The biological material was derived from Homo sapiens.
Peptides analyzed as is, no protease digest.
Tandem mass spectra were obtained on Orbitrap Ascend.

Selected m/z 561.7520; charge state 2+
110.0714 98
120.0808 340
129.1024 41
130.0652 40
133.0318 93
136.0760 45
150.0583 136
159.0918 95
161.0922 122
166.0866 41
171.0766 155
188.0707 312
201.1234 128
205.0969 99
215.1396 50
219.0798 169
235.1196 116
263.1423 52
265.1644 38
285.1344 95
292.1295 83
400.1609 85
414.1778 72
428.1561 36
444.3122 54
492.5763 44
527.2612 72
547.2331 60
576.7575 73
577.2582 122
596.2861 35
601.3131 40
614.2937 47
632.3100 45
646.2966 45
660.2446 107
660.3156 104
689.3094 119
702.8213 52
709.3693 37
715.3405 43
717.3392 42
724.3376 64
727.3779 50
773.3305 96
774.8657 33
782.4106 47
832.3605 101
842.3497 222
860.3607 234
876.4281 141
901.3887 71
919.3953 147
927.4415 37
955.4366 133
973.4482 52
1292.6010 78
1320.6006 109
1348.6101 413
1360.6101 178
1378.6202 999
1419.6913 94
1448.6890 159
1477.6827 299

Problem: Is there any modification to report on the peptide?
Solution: None.

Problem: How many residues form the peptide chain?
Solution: Residues: 9.

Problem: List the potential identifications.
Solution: DMFEHISLM
ID confidence: 99%

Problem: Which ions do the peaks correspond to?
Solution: 110.0714: immonium H, 120.0808: immonium F, 150.0583: y1, 219.0798: a2, 263.1423: y2, 414.1778: int FEH, 527.2612: int FEHI, 660.2446: b5, 773.3305: b6, 842.3497: b7-H2O, 860.3607: b7, 876.4281: y7, 955.4366: b8-H2O, 973.4482: b8
Likely also present: FHDFLGDSW, 2+, precursor 562.25. Ions: 205.0969: y1, 285.1344: b2, 292.1295: y2, 400.1609: b3, 547.2331: b4, 577.2582: y5, 660.3156: b5, 717.3392: b6, 832.3605: b7, 919.3953: b8